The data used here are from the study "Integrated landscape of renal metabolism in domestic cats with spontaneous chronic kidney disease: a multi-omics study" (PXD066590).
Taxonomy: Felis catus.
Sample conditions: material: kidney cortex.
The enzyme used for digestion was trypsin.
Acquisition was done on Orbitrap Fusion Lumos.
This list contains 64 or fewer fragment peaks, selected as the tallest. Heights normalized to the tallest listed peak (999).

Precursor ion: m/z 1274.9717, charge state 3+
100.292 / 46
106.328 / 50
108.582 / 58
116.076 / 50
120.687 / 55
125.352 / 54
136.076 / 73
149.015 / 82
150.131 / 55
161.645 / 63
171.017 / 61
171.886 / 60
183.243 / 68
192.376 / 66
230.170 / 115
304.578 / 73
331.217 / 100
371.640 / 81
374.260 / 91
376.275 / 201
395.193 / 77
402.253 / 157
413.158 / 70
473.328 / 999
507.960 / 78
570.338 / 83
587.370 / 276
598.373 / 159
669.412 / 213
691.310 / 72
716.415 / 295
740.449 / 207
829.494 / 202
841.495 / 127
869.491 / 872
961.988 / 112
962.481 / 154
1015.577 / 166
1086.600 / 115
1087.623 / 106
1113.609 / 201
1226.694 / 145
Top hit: [TMT6plex]-TAPVAAEPFLSGTSSNYVEEMYYAWLENPK[TMT6plex]
Confidence: 99%
Modifications: a TMT 6/10/11-plex tag on the N-terminus and a TMT 6/10/11-plex tag on K30; Mass error: +0.7 ppm; Matched intensity: 75%; Bonds covered: 15 of 29; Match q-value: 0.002; Protein match: 2-oxoglutarate dehydrogenase complex component E1 (OGDH, A0ABI7XWC9); Precursor neutral mass: 3821.893 Da; Peptide ends: one end was not made by the enzyme; Residues the ladder does not order: P3-V4, P8-F9, S11-Y23
Ion assignments: Imm-Y (136.076); intact tag (230.170); b1 (331.217); a2 (374.260); y1 (376.275); b2 (402.253); y2 (473.328); y3-NH3 (570.338); y3 (587.370); b4 (598.373); b5 (669.412); y4 (716.415); b6 (740.449); y5 (829.494); a7 (841.495); b7 (869.491); y6 (1015.577); y7 (1086.600); b9 (1113.609); b10 (1226.694)